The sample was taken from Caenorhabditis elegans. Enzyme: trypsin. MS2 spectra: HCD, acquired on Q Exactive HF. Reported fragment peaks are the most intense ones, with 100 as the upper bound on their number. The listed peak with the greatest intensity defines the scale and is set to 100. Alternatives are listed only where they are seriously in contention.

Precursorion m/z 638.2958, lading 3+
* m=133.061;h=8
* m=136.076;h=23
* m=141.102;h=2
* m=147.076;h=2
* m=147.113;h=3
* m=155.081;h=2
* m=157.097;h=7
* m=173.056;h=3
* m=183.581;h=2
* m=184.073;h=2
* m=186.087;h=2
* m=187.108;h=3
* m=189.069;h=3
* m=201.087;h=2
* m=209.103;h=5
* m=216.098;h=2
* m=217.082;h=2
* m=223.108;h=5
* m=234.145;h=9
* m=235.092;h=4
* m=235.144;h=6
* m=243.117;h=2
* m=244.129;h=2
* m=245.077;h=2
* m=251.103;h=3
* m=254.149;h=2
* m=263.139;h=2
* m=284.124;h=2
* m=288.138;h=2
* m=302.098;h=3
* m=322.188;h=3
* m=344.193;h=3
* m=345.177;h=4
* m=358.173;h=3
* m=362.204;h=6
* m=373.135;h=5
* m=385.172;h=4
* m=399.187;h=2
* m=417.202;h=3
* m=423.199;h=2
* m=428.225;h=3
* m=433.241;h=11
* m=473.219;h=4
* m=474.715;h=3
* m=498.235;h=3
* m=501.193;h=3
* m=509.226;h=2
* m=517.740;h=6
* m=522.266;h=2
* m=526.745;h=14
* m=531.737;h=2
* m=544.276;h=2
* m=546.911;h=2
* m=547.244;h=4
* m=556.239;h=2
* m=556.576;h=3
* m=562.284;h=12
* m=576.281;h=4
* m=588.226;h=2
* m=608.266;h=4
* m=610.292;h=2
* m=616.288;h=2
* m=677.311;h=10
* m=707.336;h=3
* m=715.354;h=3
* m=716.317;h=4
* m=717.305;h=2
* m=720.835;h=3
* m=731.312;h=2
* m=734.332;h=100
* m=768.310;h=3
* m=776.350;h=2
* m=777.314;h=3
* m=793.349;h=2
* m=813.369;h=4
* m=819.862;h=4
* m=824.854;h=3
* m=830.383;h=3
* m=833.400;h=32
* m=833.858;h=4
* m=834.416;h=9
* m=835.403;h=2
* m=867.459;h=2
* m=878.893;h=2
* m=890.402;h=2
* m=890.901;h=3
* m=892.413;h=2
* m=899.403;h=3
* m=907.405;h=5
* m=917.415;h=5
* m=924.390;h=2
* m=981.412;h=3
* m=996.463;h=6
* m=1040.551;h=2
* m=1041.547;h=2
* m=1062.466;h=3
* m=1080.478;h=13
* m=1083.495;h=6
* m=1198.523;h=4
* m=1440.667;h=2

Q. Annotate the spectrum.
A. 136.076 (immonium Y) | 147.113 (y_1) | 157.097 (b_2) | 173.056 (GD internal) | 186.087 (GQ internal) | 189.069 (GM internal) | 201.087 (EA internal) | 216.098 (QS internal) | 217.082 (DE-CO internal) | 223.108 (SY-CO internal) | 234.145 (y_2) | 235.144 (YV-CO internal) | 245.077 (DE internal) | 251.103 (SY internal) | 263.139 (YV internal) | 288.138 (b_3) | 302.098 (GDE internal) | 344.193 (y_3-H2O) | 345.177 (y_3-NH3) | 358.173 (K[GG]D internal) | 362.204 (y_3) | 373.135 (GDEA internal) | 417.202 (y_8++) | 428.225 (GQK[GG] internal) | 433.241 (y_4) | 473.219 (b_5) | 531.737 (b_9-H2O++) | 544.276 (y_5-H2O) | 562.284 (y_5) | 608.266 (K[GG]DSY internal) | 677.311 (y_6) | 715.354 (b_6) | 716.317 (y_7-H2O) | 717.305 (y_7-NH3) | 720.835 (y_12++) | 734.332 (y_7) | 813.369 (y_14++) | 830.383 (b_7) | 833.400 (y_8) | 878.893 (y_15++) | 899.403 (b_8-H2O) | 907.405 (y_16++) | 917.415 (b_8) | 996.463 (y_9) | 1062.466 (b_9-H2O) | 1080.478 (b_9) | 1083.495 (y_10) | 1198.523 (y_11) | 1440.667 (y_12)

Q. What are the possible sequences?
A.
* VGMGQK[GG]DSYVGDEAQSK (0.99)

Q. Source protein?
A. Actin-1 (act-1, P0DM41), residues 46 to 62; the same sequence is also encoded elsewhere (other genes: 3).